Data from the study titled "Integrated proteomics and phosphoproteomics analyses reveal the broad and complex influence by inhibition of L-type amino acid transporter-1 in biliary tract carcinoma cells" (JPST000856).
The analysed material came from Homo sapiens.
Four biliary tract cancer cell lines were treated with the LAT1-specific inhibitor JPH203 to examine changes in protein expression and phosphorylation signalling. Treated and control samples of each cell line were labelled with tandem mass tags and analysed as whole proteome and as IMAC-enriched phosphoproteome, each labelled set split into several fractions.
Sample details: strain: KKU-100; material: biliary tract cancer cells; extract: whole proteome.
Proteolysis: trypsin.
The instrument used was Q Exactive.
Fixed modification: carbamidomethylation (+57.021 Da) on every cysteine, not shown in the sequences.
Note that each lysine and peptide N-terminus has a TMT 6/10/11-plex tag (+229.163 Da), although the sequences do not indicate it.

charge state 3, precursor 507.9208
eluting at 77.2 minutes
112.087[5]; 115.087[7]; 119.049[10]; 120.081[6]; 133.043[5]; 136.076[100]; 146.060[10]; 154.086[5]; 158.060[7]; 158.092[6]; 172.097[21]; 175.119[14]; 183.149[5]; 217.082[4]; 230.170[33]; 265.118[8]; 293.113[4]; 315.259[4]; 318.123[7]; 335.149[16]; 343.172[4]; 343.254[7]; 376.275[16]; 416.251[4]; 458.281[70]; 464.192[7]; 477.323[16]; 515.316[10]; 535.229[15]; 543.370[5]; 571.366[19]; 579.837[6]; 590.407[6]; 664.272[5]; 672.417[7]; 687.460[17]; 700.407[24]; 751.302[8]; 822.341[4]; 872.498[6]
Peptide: LDIEASEAECR (very strong, 99%)
Mods: only the fixed ones; Formula: C59[13C]4H105N16[15N]O24S; Monoisotopic mass: 1520.7344 Da; Matched intensity: 49%; Bond coverage: 10 of 10; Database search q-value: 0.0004; Precursor neutral mass: 1520.741 Da; Stretches of unproven order: none
Peaks accounted for:
| m/z | ion |
|---|---|
| 112.087 | immonium R-NH3 |
| 133.043 | immonium C(cam) |
| 158.092 | y1-NH3 |
| 175.119 | y1 |
| 230.170 | tag ion |
| 315.259 | a1 |
| 318.123 | y2-NH3 |
| 335.149 | y2 |
| 343.254 | b1 |
| 458.281 | b2 |
| 464.192 | y3 |
| 535.229 | y4 |
| 543.370 | a3 |
| 571.366 | b3 |
| 664.272 | y5 |
| 672.417 | a4 |
| 700.407 | b4 |
| 751.302 | y6 |
| 822.341 | y7 |